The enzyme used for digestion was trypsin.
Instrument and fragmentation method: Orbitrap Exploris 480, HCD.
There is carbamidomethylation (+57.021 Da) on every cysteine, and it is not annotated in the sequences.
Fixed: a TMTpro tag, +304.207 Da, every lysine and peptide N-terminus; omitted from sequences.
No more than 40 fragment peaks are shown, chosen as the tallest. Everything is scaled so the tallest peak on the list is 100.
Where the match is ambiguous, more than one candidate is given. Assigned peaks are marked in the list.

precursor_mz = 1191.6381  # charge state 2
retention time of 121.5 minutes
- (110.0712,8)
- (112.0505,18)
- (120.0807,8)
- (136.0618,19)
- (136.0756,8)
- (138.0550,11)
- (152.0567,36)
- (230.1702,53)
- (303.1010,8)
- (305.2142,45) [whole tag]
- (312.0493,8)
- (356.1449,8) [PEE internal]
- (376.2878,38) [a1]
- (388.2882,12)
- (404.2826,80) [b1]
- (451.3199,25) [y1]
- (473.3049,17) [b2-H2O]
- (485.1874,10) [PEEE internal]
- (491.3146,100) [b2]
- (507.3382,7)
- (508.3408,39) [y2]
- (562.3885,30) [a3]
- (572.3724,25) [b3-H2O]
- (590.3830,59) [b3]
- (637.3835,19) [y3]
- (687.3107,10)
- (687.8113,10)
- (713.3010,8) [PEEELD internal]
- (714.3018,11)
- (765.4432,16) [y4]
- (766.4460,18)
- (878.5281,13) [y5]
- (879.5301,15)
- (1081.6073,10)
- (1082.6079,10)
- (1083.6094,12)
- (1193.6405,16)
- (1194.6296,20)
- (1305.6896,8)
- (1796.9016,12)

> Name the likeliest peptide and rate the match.
#1 VSVPEEELDAMLQEGK (0.99)

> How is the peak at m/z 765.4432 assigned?
m/z 765.4432 corresponds to y4, i.e. the last 4 residues (QEGK), charge 1+.

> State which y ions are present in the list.
y1, y2, y3, y4 and y5.

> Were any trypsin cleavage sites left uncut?
No, none.